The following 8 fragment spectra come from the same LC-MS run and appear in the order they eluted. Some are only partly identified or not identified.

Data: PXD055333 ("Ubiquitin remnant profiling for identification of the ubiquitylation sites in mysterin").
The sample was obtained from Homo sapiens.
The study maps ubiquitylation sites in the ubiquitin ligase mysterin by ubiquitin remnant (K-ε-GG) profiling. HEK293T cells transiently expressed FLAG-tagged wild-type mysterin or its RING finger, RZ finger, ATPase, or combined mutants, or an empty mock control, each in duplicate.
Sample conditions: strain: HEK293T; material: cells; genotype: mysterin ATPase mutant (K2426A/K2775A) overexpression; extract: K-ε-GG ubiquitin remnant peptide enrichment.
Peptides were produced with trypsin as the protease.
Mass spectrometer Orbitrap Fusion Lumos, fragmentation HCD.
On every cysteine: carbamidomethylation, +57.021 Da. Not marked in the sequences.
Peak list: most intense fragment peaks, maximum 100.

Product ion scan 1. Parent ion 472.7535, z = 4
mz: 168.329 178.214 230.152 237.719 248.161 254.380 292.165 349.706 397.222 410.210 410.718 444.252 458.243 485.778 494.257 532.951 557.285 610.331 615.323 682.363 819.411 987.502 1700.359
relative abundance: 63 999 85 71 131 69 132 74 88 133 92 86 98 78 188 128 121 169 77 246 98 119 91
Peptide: YKPGK(gg)GGVPAHMFGVTK
Posterior probability: 0.85
Other possibilities: YK(gg)PGKGGVPAHMFGVTK - 0.05
Modified residues: a diglycine remnant of ubiquitin on K5 | Precursor error: +1.3 ppm | Neutral mass: 1886.985 Da
Marked peaks for the first candidate:
* 682.363 = y6
* 494.257 = y9++
* 610.331 = int PGK(gg)GGV
* 410.210 = y7++
* 292.165 = b2
* 248.161 = y2
* 532.951 = y15+++
* 987.502 = y9
* 819.411 = y7
* 230.152 = y2-H2O

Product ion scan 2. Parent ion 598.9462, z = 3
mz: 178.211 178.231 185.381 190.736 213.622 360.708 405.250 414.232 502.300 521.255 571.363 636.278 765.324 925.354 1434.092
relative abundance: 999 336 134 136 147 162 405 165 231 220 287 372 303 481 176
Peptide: AK(gg)WTIGVCEDSVCR
Posterior probability: 0.90
Other possibilities: -
Modified residues: a diglycine remnant of ubiquitin on K2 | Precursor error: -1.2 ppm | Neutral mass: 1793.817 Da
Marked peaks:
* 925.354 = y7
* 636.278 = y5
* 765.324 = y6
* 521.255 = y4

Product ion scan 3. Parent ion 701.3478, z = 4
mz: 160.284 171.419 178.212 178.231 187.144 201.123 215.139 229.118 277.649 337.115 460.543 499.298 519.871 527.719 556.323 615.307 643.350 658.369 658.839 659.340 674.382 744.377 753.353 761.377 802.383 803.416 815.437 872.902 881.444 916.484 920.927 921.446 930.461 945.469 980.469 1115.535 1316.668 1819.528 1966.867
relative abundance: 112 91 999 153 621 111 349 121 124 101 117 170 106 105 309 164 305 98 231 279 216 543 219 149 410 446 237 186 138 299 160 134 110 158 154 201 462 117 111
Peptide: REESLEK(gg)EPEYVPWTATSGPGGIR
Posterior probability: 0.90
Other possibilities: -
Modified residues: a diglycine remnant of ubiquitin on K7 | Precursor error: +0.0 ppm | Neutral mass: 2801.362 Da
Marked peaks:
* 802.383 = b12++
* 556.323 = y6
* 643.350 = y7
* 916.484 = y10
* 815.437 = y9
* 1115.535 = b8
* 499.298 = y5
* 615.307 = b5

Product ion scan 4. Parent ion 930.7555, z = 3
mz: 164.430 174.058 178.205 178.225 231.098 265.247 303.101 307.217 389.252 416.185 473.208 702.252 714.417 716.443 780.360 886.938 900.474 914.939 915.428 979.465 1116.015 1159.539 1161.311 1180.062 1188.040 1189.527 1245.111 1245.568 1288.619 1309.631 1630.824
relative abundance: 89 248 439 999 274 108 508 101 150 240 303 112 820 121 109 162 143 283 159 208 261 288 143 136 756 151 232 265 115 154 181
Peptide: (ac)-MELGSCLEGGREAAEEEGEPEVK(gg)K
Posterior probability: 0.90
Other possibilities: -
Modified residues: acetylation on the N-terminus and a diglycine remnant of ubiquitin on K23 | Precursor error: -1.3 ppm | Neutral mass: 2789.245 Da
Marked peaks:
* 714.417 = y5
* 1188.040 = y21++
* 303.101 = b2
* 473.208 = b4
* 1159.539 = y20++
* 914.939 = y16++
* 1116.015 = y19++
* 174.058 = b1
* 416.185 = b3
* 979.465 = y17++
* 389.252 = y2
* 900.474 = y7
* 702.252 = b6-H2O

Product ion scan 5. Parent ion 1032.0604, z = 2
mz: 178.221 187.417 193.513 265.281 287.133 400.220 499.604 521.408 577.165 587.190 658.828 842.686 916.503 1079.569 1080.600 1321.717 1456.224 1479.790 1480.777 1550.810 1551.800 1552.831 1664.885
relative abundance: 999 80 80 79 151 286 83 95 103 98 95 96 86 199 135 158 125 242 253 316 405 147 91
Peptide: SAQLIASAK(gg)YSVINEINK
Posterior probability: 0.90
Other possibilities: -
Modified residues: a diglycine remnant of ubiquitin on K9 | Precursor error: +0.2 ppm | Neutral mass: 2062.106 Da
Marked peaks:
* 1551.800 = y13 13C
* 1550.810 = y13
* 400.220 = b4
* 1479.790 = y12
* 1079.569 = y9
* 1321.717 = y10
* 287.133 = b3
* 916.503 = y8

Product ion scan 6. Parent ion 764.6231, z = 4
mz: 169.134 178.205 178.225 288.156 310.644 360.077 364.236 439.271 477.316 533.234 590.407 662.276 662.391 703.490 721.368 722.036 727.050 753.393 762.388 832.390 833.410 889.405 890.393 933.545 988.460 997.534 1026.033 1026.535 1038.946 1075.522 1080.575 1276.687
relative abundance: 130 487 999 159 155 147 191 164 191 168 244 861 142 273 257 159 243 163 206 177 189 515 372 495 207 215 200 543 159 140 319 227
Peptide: LLHLLLDDM(ox)PVK(gg)PYSDGEGGIEDENR
Posterior probability: 0.90
Other possibilities: -
Modified residues: oxidation on M9 and a diglycine remnant of ubiquitin on K12 | Precursor error: +0.9 ppm | Neutral mass: 3054.463 Da
Marked peaks:
* 662.276 = y5
* 889.405 = y8
* 933.545 = b8
* 890.393 = y15++
* 1080.575 = b9
* 703.490 = b6
* 590.407 = b5
* 1276.687 = b11
* 988.460 = y17++
* 364.236 = b3
* 477.316 = b4
* 832.390 = y7
* 533.234 = y4
* 439.271 = int PVK(gg)
* 1075.522 = b18-NH3++

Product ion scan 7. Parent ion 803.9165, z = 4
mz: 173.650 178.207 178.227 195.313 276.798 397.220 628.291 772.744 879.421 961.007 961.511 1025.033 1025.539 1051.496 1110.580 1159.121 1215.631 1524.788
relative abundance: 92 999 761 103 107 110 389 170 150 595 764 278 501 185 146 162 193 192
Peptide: (ac)-MFHGIPATPGIGAPGNKPELYEEVK(gg)LYK
Posterior probability: 0.45
Other possibilities: (ac)-MFHGIPATPGIGAPGNKPELYEEVKLYK(gg) - 0.10
Neutral mass: 3211.637 Da
Marked peaks for the first candidate:
* 961.511 = y15++ 13C
* 961.007 = y15++
* 1025.539 = y17++ 13C
* 628.291 = b5
* 1025.033 = y17++
* 1524.788 = y11
* 1051.496 = b10
* 772.744 = y20+++
* 879.421 = b8-H2O
* 397.220 = int PGNK

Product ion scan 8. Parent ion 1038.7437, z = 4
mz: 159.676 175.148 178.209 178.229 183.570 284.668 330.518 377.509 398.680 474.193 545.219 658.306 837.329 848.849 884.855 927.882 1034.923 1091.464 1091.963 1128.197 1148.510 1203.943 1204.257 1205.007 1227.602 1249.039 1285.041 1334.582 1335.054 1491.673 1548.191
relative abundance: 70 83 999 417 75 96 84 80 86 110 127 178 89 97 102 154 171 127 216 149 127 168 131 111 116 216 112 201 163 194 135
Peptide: TDEQALLSSILAK(gg)TASNIIDVSAADSQGMEQHEYMDR
Posterior probability: 0.90
Other possibilities: -
Modified residues: a diglycine remnant of ubiquitin on K13 | Precursor error: +0.8 ppm | Neutral mass: 4150.946 Da
Marked peaks:
* 1091.963 = y19++ 13C
* 1334.582 = y24++
* 658.306 = b6
* 1034.923 = y18++
* 927.882 = y16++
* 545.219 = b5
* 1091.464 = y19++
* 1205.007 = y21++
* 474.193 = b4
* 848.849 = y14++